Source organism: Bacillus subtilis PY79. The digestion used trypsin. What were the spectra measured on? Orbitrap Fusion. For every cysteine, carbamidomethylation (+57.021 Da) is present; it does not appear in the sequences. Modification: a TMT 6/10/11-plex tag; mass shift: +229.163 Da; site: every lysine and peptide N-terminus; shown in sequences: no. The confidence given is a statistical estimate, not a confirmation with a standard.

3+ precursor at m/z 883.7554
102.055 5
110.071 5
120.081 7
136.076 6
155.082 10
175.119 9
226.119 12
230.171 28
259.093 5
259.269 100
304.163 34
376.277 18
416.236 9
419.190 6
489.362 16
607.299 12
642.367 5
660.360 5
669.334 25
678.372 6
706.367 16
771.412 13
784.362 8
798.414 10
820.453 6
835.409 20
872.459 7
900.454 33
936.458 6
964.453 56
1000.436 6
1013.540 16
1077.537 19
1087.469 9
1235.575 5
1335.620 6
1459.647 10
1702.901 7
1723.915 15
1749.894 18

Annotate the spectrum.
175.119 is y1, 304.163 is y2, 419.190 is y3, 669.334 is y5, 784.362 is y6, 1000.436 is y8, 1087.469 is y9, 1459.647 is y13, 607.299 is b3, 706.367 is b4, 835.409 is b5, 964.453 is b6, 1077.537 is b7, 642.367 is b4-CH4SO, 771.412 is b5-CH4SO, 900.454 is b6-CH4SO, 1013.540 is b7-CH4SO, 678.372 is a4, 936.458 is a6, 226.119 is int. PGA, 102.055 is imm(E), 110.071 is imm(H), 120.081 is imm(F), 230.171 is intact tag

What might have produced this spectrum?
EM(ox)TVEELLPGAFSSEDLHDER, probability 0.99

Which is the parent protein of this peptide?
Cytidine deaminase (cdd, P19079), residues 114 to 134 (shared; other genes: 1).

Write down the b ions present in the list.
b3, b4, b5, b6 and b7.

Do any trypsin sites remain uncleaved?
No missed cleavages.

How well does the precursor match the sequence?
The calculated m/z is 883.7566, so the error is -1.3 ppm.